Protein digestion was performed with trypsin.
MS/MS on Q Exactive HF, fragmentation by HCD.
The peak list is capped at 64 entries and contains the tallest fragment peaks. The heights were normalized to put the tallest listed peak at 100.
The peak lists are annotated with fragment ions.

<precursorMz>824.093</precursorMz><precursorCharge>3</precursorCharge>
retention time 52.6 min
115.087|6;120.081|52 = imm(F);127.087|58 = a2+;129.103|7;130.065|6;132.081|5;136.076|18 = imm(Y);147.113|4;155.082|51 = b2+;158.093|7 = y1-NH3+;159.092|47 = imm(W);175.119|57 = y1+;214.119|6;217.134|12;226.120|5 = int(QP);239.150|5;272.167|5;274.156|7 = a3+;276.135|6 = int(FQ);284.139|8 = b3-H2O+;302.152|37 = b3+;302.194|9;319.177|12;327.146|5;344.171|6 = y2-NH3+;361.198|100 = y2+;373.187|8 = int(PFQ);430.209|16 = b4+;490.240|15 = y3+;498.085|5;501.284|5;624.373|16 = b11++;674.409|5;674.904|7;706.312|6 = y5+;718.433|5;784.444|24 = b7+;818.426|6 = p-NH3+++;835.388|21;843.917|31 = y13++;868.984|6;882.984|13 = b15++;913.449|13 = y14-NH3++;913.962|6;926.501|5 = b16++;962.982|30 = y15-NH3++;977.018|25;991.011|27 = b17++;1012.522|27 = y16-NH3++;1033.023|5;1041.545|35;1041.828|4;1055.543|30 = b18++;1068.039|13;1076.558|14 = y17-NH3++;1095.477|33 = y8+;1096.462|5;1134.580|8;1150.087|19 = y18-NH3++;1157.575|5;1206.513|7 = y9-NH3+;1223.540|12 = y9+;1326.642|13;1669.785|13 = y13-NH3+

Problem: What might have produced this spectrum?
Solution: GPFQVVRPPLRQPYESEEWR, 99%

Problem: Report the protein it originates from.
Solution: 12S seed storage protein CRC (CRC, Q96318), residues 306 to 325 (other genes whose proteins hold it: 1).

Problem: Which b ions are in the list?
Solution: b2, b3, b4, b7, b11, b15, b16, b17 and b18.

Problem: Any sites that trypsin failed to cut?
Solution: Total missed: 1 (after R11).

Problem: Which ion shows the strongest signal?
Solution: m/z 361.198 is y2+: the last 2 residues (WR), charge 1+.